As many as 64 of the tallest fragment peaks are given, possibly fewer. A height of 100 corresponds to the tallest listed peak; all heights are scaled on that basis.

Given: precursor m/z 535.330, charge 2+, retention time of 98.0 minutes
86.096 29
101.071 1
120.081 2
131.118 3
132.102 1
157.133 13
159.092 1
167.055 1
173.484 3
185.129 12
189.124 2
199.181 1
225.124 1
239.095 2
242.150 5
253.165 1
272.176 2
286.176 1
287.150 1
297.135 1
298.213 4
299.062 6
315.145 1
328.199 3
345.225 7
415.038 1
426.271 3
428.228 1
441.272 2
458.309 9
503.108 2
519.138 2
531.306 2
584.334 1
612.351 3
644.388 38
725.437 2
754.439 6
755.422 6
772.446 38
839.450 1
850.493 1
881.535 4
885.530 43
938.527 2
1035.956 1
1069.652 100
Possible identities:
1. ALLQWIRGL	99%
Mods: none; Chemical formula: C51H84N14O11; Monoisotopic mass: 1068.6444 Da; Backbone bonds with an ion: 7 of 8; Source protein: UPF0500 protein C1orf216 (C1orf216, Q8TAB5); Measured neutral mass: 1068.645 Da
Fragment assignments: 86.096 immonium L/I, 101.071 immonium Q, 132.102 y1, 157.133 a2, 159.092 immonium W, 185.129 b2, 189.124 y2, 242.150 int LQ, 287.150 int QW-CO, 298.213 b3, 315.145 int QW, 328.199 y3-NH3, 345.225 y3, 426.271 b4, 428.228 int LQW, 441.272 b7^2, 458.309 y4, 584.334 int QWIR, 612.351 b5, 644.388 y5, 725.437 b6, 755.422 y6-NH3, 772.446 y6, 881.535 b7, 885.530 y7, 1069.652 prec

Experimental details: Sample from Homo sapiens. Sample conditions: run type: fraction series; strain: SK-N-MC expressing HLA-A*02:01; material: cells; health: Ewing sarcoma; treatment: untreated; extract: HLA class I peptides (bb7.2 immunoprecipitation); fraction: 10. Protease digestion: not performed. Instrument = Orbitrap Fusion.